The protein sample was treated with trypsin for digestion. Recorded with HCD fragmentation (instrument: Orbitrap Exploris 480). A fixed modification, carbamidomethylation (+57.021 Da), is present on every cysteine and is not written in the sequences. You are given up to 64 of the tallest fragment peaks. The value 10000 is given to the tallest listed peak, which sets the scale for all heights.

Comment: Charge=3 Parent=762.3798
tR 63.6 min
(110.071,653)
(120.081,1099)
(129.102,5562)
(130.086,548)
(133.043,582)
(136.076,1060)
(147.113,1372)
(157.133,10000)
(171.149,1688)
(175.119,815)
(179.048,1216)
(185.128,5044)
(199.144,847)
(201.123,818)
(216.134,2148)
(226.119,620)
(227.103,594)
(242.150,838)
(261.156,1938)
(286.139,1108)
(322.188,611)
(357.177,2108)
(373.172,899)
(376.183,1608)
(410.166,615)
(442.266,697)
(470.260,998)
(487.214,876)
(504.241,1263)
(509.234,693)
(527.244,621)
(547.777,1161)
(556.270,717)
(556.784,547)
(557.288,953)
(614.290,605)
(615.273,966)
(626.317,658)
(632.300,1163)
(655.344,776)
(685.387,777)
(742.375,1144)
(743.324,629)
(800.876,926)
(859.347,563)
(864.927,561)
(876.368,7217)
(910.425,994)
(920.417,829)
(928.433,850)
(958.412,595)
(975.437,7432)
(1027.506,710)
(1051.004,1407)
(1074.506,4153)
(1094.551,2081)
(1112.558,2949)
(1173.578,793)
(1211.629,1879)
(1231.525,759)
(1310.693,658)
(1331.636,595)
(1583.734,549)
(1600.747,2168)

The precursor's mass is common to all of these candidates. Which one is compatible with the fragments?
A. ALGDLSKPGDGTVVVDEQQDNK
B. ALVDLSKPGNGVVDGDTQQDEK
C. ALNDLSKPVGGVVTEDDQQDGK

A; ALGDLSKPGDGTVVVDEQQDNK.

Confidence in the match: 0.99
Peak identities: y1 at 147.11; y2 at 261.16; y3 at 376.18; y4 at 504.24; y5 at 632.30; y7 at 876.37; y8 at 975.44; y9 at 1074.51; y10 at 1173.58; y12 at 1331.64; y15 at 1600.75; y15++ at 800.88; y16++ at 864.93; y20++ at 1051.00; b2 at 185.13; b3 at 242.15; b4 at 357.18; b5 at 470.26; b6 at 557.29; b7 at 685.39; b12 at 1112.56; b12++ at 556.78; b13 at 1211.63; b14 at 1310.69; y1-H2O at 129.10; y1-NH3 at 130.09; y4-NH3 at 487.21; y5-H2O at 614.29; y5-NH3 at 615.27; y7-NH3 at 859.35; y8-NH3 at 958.41; b12-H2O at 1094.55; b12-H2O++ at 547.78; a2 at 157.13; a5 at 442.27; internal-VV-CO at 171.15; internal-VV at 199.14; internal-LS at 201.12; internal-SK at 216.13; internal-LGD at 286.14; internal-GDLS at 373.17; internal-PGDGTV at 527.24